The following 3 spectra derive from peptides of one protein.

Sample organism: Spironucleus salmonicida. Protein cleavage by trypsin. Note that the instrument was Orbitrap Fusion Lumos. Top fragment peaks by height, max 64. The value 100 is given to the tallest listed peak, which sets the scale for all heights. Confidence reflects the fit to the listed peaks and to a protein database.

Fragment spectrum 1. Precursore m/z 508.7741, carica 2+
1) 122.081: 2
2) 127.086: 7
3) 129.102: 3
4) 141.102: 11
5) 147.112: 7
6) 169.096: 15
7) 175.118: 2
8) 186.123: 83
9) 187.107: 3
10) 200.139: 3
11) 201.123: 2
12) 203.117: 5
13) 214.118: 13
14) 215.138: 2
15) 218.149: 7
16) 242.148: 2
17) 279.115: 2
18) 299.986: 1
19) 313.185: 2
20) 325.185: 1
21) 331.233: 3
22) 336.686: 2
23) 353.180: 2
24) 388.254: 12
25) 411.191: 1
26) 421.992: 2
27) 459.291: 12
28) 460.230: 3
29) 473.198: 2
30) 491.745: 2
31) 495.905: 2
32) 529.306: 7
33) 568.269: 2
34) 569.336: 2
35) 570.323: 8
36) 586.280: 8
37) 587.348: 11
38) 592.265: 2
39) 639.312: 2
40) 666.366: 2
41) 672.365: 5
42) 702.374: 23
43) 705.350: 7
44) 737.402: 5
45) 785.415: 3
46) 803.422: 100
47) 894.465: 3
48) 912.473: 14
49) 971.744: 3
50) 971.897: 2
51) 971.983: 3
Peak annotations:
ion	m/z
y1	147.112
y2	218.149
y3	331.233
y4	388.254
y5	459.291
y6	587.348
y7	702.374
y8	803.422
b2	214.118
y1-H2O	129.102
y2-H2O	200.139
y2-NH3	201.123
y6-NH3	570.323
y8-H2O	785.415
a2	186.123
internal AGL	242.148
internal AGLA	313.185
Putative peptide: NVTDQAGLAK (prob. 0.99)

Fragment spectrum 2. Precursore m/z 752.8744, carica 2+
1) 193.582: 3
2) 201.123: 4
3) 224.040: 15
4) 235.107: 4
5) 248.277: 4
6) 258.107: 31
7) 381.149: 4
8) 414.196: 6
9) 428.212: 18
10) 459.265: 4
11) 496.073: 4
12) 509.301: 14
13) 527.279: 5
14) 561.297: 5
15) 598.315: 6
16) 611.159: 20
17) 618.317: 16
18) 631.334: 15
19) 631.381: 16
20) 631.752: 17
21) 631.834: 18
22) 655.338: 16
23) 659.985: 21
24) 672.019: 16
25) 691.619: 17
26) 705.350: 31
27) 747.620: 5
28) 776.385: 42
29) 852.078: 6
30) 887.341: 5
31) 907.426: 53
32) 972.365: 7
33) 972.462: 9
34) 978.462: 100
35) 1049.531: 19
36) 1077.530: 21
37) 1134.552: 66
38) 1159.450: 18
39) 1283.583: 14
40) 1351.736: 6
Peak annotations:
ion	m/z
y5	561.297
y6	618.317
y7	705.350
y8	776.385
y9	907.426
y10	978.462
y11	1077.530
y12	1134.552
b3	258.107
b5	428.212
b6	527.279
b7	598.315
Putative peptide: AADIGVAMASGSEVAR (prob. 0.99)

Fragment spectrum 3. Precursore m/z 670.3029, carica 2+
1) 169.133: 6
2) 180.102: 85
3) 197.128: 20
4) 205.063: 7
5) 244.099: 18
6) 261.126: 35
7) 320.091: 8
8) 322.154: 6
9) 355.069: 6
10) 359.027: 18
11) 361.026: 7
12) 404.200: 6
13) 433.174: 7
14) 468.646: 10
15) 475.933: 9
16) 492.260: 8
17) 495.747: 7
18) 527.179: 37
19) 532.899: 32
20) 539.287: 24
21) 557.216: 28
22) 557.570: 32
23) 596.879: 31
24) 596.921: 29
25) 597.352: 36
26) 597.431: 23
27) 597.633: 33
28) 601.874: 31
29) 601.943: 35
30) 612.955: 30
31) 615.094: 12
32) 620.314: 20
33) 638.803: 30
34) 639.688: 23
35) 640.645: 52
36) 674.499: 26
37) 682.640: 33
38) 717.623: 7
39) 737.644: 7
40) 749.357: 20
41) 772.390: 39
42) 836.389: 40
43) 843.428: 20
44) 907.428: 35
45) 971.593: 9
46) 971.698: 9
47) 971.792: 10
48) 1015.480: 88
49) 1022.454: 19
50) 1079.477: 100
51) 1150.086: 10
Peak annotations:
ion	m/z
y2	322.154
y4	492.260
y5	620.314
y6	749.357
y7	836.389
y8	907.428
y9	1022.454
y10	1079.477
b2	261.126
b4	433.174
y7-CH4SO	772.390
y8-CH4SO	843.428
y10-CH4SO	1015.480
b2-CH4SO	197.128
internal M(ox)GD	320.091
Putative peptide: LM(ox)GDASEQGIM(ox)R (prob. 0.99)

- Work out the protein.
  Sodium/potassium-transporting ATPase alpha chain (SS50377_16656, V6LS57).

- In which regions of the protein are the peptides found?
  LMGDASEQGIMR (451-462), AADIGVAMASGSEVAR (784-799), NVTDQAGLAK (980-989).

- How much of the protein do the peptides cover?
  Covered: 38 of 1102 residues = 3%.